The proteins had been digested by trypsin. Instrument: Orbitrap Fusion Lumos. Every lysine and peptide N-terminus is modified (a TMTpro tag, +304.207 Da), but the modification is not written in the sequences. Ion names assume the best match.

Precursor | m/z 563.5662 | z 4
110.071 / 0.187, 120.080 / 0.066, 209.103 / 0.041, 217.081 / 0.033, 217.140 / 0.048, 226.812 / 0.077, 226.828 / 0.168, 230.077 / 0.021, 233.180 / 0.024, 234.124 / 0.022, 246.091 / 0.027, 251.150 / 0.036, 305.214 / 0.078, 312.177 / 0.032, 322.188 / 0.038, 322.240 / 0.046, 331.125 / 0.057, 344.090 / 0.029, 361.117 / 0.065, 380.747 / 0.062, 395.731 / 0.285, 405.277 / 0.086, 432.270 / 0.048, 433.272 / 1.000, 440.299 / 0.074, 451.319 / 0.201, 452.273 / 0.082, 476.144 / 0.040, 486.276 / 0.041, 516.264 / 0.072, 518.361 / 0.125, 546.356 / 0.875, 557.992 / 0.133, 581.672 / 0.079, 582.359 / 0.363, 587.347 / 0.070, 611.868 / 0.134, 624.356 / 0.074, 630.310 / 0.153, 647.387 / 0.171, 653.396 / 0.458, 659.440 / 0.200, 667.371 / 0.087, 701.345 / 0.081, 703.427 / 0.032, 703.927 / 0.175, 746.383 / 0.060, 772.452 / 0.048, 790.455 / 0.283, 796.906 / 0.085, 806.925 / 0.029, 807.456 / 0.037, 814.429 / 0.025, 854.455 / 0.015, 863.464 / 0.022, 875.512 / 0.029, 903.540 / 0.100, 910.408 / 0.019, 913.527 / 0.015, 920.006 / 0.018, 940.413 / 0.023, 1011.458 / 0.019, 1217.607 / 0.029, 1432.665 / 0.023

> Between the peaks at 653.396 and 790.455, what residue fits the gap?
The two peaks differ by 137.059; this matches histidine (H), residue mass 137.059.

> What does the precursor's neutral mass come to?
Taking the proton mass 1.00728 off the m/z and then multiplying by 4 gives 2250.236 Da.

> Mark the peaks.
451.319 → y1 +K
582.359 → y2 +M
653.396 → y3 +A
790.455 → y4 +H
395.731 → y4^2
903.540 → y5 +L
452.273 → y5^2
746.383 → y10^2
796.906 → y11^2 +T
433.272 → b1 +Q
546.356 → b2 +L
659.440 → b3 +L
875.512 → b5 +TD
1217.607 → b8-18
405.277 → a1
518.361 → a2
209.103 → int HA
217.081 → int TD
230.077 → int DN
246.091 → int NM
251.150 → int LH
322.188 → int LHA
331.125 → int TDN
361.117 → int DNM
476.144 → int DNMD
110.071 → Imm-H
305.214 → whole tag

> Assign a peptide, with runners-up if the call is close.
QLLTDNMDILHAMK (0.99)

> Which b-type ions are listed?
b1, b2, b3 and b5.

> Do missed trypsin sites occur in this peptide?
It has none.